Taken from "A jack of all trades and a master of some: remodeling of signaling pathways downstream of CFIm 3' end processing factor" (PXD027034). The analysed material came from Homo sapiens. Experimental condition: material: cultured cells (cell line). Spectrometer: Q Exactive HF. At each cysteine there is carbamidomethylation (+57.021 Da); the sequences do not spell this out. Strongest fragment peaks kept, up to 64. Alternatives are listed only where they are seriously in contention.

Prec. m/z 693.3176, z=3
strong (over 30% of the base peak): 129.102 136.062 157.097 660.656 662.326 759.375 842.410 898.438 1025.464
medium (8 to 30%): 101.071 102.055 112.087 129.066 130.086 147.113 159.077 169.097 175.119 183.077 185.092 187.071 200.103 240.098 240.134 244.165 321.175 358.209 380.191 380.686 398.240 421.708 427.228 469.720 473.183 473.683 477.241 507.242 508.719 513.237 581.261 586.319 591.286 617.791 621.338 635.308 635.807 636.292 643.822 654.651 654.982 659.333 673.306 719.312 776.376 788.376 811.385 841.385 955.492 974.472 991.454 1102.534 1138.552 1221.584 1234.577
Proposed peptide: SPPREGSQGELT[Phospho]PANSQSR, 99%
Mods: phosphorylation on T12; Molecular formula: C80H133N28O35P; Precursor error: +4.0 ppm; Protein: COP9 signalosome complex subunit 1 (GPS1, Q13098); Species: Homo sapiens; Order taken from the database: S1-P2, P3-E10, S16-S18
Fragment annotation: 101.071 -> Q immonium; 102.055 -> E immonium; 112.087 -> R-17 immonium; 157.097 -> a_2; 175.119 -> y_1; 185.092 -> b_2; 380.191 -> y_7(2+); 421.708 -> y_8-98(2+); 477.241 -> y_4; 513.237 -> b_10(2+); 591.286 -> y_5; 635.308 -> y_12-98(2+); 635.807 -> y_12-98(2+)+i; 660.656 -> parent-98(3+); 662.326 -> y_6; 759.375 -> y_7; 842.410 -> y_8-98; 898.438 -> y_17-98(2+); 955.492 -> y_9-98; 1025.464 -> b_10; 1138.552 -> b_11; 1221.584 -> b_12-98